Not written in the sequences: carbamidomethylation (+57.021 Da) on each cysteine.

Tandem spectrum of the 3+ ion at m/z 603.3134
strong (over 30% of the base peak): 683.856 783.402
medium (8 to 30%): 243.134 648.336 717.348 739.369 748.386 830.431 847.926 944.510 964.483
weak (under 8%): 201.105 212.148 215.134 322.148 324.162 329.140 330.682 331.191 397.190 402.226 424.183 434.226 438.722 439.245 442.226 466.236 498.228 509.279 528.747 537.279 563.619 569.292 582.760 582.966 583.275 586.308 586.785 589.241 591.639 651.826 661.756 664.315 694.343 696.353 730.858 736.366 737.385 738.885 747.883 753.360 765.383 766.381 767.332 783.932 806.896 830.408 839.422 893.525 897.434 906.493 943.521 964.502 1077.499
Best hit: LEAQAGTGHIIDPATSAR
Match confidence: 90%
Modifications: none
Share of listed intensity explained: 56%
Bond coverage: 8 of 17
Protein: Plectin (PLEC, Q15149)
Location: 3195-3212
Species: Homo sapiens
Measured neutral mass: 1806.918 Da
Residues whose order the peaks leave open: G6-H9, D12-R18
Marked peaks:
717.348 → y7
830.431 → y8 +I
943.521 → y9 +I
648.336 → y13^2
683.856 → y14^2 +A
747.883 → y15^2 +Q
783.402 → y16^2 +A
847.926 → y17^2 +E
243.134 → b2 +LE
442.226 → b4 +AQ
738.885 → y15-18^2
739.369 → y15-17^2
839.422 → y17-17^2

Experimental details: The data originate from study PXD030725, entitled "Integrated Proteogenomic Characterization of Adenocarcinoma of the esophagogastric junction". Sampled organism(s): Homo sapiens. The sample: material: esophagogastric junction tissue. The digestion used trypsin. Acquisition instrument: autoflex.